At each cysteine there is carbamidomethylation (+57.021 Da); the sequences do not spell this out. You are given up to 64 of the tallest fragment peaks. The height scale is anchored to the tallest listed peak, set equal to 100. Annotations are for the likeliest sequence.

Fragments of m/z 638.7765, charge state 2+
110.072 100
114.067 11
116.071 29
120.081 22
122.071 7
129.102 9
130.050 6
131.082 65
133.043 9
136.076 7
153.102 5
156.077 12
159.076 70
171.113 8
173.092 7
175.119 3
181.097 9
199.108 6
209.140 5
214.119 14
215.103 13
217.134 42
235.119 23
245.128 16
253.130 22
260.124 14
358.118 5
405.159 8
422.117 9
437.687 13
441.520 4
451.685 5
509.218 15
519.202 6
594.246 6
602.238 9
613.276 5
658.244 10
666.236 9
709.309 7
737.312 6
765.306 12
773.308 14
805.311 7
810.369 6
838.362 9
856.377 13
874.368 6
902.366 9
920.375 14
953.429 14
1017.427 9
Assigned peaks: immonium H 110.072; y1 116.071; immonium F 120.081; a2 131.082; immonium C(cam) 133.043; b2 159.076; TP-CO internal 171.113; AT internal 173.092; TP-H2O internal 181.097; TP internal 199.108; PF-CO internal 217.134; y2-H2O 235.119; PF internal 245.128; y2 253.130; b3 260.124; PFC internal 405.159; CNM(ox) internal 422.117; y8++ 509.218; PFCN internal 519.202; y5 613.276; PFCNM(ox) internal 666.236; y6-CH4SO 709.309; PFCNM(ox)V internal 765.306; y6 773.308; y7-CH4SO 856.377; y7 920.375; y8-CH4SO 953.429; y8 1017.427
Peptide call: SATPFCNM(ox)VHP
Conf.: confident, 99%
Molecular formula: C54H81N15O17S2 | Theoretical neutral mass: 1275.5376 Da | Precursor error: +0.6 ppm | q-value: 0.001 | From protein: Urinary protein 1 (P81827) | Protein positions: 91-101 | Stretches of unproven order: S1-A2, N7-V9

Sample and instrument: The sample derives from Rattus norvegicus. Recorded for this sample: method: nanoLC-MS/MS, data-dependent acquisition, label-free. Peptides were produced with trypsin as the protease.